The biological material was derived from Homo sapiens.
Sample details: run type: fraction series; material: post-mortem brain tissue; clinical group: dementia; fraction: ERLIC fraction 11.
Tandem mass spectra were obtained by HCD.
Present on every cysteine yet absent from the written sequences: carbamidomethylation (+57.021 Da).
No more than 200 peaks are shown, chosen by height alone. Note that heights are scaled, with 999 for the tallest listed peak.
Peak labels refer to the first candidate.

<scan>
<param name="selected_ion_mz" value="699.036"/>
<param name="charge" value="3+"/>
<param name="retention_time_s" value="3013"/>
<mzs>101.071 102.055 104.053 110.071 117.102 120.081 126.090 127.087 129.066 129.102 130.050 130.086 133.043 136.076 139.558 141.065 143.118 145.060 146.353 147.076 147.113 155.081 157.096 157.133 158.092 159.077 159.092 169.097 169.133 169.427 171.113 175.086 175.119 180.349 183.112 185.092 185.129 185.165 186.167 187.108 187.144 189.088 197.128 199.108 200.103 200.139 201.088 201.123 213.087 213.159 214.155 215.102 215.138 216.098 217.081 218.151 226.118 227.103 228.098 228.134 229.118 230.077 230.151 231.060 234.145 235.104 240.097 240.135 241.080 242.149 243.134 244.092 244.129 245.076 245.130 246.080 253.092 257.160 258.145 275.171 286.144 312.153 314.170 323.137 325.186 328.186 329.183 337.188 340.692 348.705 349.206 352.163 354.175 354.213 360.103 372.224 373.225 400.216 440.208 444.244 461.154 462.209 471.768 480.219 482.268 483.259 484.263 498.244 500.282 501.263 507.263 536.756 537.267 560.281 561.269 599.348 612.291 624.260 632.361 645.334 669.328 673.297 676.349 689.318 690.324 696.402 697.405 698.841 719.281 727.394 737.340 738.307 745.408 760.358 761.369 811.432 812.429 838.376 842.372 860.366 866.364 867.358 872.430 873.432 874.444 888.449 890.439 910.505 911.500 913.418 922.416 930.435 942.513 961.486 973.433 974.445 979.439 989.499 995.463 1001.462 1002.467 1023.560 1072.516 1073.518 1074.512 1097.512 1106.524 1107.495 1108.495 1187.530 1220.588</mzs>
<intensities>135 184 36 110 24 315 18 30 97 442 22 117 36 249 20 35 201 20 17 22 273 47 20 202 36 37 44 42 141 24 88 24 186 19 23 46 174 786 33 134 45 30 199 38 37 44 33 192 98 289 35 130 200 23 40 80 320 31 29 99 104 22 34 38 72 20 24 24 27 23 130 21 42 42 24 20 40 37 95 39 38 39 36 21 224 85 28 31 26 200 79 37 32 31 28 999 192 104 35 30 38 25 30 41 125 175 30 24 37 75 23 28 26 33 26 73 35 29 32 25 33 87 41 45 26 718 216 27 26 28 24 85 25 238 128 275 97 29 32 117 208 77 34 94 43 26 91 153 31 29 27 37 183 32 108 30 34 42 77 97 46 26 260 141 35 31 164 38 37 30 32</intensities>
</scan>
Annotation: 147.113: y(1) +K, 275.171: y(2) +Q, 372.224: y(3) +P, 500.282: y(4) +Q, 599.348: y(5) +V, 696.402: y(6) +P, 348.705: y(6) 2+, 811.432: y(7) +D, 910.505: y(8) +V, 213.159: b(2) +VI, 328.186: b(3) +D, 673.297: b(6) +DET, 930.435: b(8) +KE, 1072.516: b(10) +AA, 536.756: b(10) 2+, 129.102: y(1)-H2O, 130.086: y(1)-NH3, 257.160: y(2)-H2O, 258.145: y(2)-NH3, 354.213: y(3)-H2O, 482.268: y(4)-H2O, 483.259: y(4)-NH3, 989.499: y(18)-H2O 2+, 913.418: b(8)-NH3, 185.165: a(2), 312.153: internal VDP, 325.186: internal PVQ, 329.183: internal KEA, 354.175: internal QPQ, 360.103: internal DDE, 400.216: internal KEAA, 461.154: internal DDET, 101.071: Imm-Q, 102.055: Imm-E, 186.167: a(2) isotope, 349.206: y(6) 2+ isotope, 373.225: y(3) isotope, 484.263: y(4)-NH3 isotope, 697.405: y(6) isotope, 812.429: y(7) isotope, 911.500: y(8) isotope, 1073.518: b(10) isotope, 1074.512: b(10) 2nd isotope
Interpretation: VIDDETKEAAIVDPVQPQK
How sure: 99%
Modifications: none; Elemental formula: C91H151N23O33; Calculated mass: 2094.0845 Da; Backbone bonds with an ion: 13 of 18; Neutral mass: 2094.086 Da; Stretches of unproven order: V1-I2, D4-T6, K7-E8